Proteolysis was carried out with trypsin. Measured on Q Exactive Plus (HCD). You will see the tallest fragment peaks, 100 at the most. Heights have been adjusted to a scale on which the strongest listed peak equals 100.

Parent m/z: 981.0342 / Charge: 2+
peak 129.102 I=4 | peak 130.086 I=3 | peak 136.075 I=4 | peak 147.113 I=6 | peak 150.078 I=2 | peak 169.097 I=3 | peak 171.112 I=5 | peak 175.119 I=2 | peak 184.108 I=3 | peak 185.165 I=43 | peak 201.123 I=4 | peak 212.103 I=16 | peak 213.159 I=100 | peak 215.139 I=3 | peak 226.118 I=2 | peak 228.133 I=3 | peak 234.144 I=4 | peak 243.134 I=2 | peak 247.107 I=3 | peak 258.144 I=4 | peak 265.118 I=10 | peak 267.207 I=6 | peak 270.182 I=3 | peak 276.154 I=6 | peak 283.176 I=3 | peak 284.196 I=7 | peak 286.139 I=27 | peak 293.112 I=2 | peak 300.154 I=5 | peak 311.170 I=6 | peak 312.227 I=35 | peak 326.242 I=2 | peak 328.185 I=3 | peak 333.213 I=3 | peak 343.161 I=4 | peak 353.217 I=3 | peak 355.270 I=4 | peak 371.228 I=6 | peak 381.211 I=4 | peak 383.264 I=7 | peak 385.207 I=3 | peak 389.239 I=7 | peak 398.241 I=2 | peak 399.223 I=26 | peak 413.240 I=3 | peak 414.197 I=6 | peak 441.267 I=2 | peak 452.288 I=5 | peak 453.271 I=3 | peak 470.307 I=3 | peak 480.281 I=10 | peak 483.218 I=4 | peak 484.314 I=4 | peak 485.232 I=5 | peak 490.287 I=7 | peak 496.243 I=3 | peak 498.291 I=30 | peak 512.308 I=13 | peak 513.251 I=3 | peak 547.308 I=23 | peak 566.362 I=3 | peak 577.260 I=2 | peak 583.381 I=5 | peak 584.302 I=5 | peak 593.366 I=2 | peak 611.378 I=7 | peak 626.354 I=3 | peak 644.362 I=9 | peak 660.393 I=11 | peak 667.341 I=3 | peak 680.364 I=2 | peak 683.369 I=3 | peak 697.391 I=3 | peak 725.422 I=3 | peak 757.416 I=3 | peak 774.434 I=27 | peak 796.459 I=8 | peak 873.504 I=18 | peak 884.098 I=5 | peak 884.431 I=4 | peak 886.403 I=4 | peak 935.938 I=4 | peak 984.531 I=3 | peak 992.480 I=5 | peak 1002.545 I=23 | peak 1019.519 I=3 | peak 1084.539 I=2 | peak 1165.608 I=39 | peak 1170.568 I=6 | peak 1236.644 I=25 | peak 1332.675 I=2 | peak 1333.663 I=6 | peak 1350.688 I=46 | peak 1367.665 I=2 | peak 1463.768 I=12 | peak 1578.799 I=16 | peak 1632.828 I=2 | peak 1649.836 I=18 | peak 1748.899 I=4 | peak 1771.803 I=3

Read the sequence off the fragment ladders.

A precursor at m/z 981.0342 with charge 2+ means a neutral mass of 1960.054 Da.

Take water plus a proton (19.018) as the start and read the y series from the C-terminus:
y1 147.113: +128.095 = K
y2 276.154: +129.041 = E
y3 389.239: +113.085 = L/I
y4 490.287: +101.048 = T
y5 547.308: +57.021 = G
y6 660.393: +113.085 = L/I
y7 774.434: +114.041 = N
y8 873.504: +99.070 = V
y9 1002.545: +129.041 = E
y10 1165.608: +163.063 = Y
y11 1236.644: +71.036 = A
y12 1350.688: +114.044 = N
y13 1463.768: +113.080 = L/I
y14 1578.799: +115.031 = D
y15 1649.836: +71.037 = A
y16 1748.899: +99.063 = V
Mass difference, last y ion to MH+: 212.16 = possibly L/I + V (order not shown)

b ladder, starting at 1.007 for a proton, read from the N-terminus:
b2 213.159: +212.152 = possibly L/I + V (order not shown)
b3 312.227: +99.068 = V
b4 383.264: +71.037 = A
b5 498.291: +115.027 = D
b6 611.378: +113.087 = L/I
b7 725.422: +114.044 = N
b8 796.459: +71.037 = A

What the steps support is [gap 212.152]VADLNAYEVNLGTLEK; they leave the rest open. Read L as L or I.

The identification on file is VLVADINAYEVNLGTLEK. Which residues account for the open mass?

VL weighs 212.152, for the gap of 212.152.
The peptide's calculated mass is 1960.052 Da.

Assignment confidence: 99%
Peak labels:
- y1-H2O+, 129.102
- y1-NH3+, 130.086
- immonium Y, 136.075
- y1+, 147.113
- int. VA, 171.112
- a2+, 185.165
- b2+, 213.159
- int. TL, 215.139
- int. IN, 228.133
- int. LE, 243.134
- y2-H2O+, 258.144
- int. YE-CO, 265.118
- y2+, 276.154
- int. LVA, 284.196
- int. VAD, 286.139
- int. YE, 293.112
- int. ADI, 300.154
- b3+, 312.227
- int. DIN, 343.161
- a4+, 355.270
- y3-H2O+, 371.228
- b4+, 383.264
- y3+, 389.239
- int. LVAD, 399.223
- int. ADIN, 414.197
- b5-H2O+, 480.281
- y4+, 490.287
- b5+, 498.291
- y5+, 547.308
- a6+, 583.381
- b6-H2O+, 593.366
- b6+, 611.378
- y6+, 660.393
- b7+, 725.422
- y7+, 774.434
- b8+, 796.459
- y8+, 873.504
- y9-H2O+, 984.531
- y9+, 1002.545
- y10+, 1165.608
- y11+, 1236.644
- y12-H2O+, 1332.675
- y12-NH3+, 1333.663
- y12+, 1350.688
- y13+, 1463.768
- y14+, 1578.799
- y15+, 1649.836
- y16+, 1748.899